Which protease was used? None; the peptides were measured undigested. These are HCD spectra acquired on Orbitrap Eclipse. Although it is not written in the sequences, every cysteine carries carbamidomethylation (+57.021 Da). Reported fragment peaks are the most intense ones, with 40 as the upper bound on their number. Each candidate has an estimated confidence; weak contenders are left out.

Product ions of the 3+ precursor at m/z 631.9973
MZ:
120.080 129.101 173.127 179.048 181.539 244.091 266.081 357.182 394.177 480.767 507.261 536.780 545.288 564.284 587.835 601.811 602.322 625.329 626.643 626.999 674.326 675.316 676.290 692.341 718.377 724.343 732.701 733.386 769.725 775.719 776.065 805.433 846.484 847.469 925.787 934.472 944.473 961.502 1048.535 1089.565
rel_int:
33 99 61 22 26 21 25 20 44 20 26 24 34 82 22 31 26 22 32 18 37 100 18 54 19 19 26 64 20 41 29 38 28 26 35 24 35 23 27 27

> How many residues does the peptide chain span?
It contains 17 residues.

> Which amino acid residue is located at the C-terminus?
Cysteine, C.

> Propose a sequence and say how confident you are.
KKGGSFQLNELQGLKSC (99%)

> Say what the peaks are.
- imm(F), 120.080
- b2(2+), 129.101
- y1, 179.048
- int(NE), 244.091
- y2, 266.081
- y3, 394.177
- b9(2+), 480.767
- y4, 507.261
- b10-NH3(2+), 536.780
- b10(2+), 545.288
- y5, 564.284
- y6-H2O, 674.326
- y6-NH3, 675.316
- y6, 692.341
- b7, 733.386
- y7, 805.433
- b8, 846.484
- y8, 934.472
- b10, 1089.565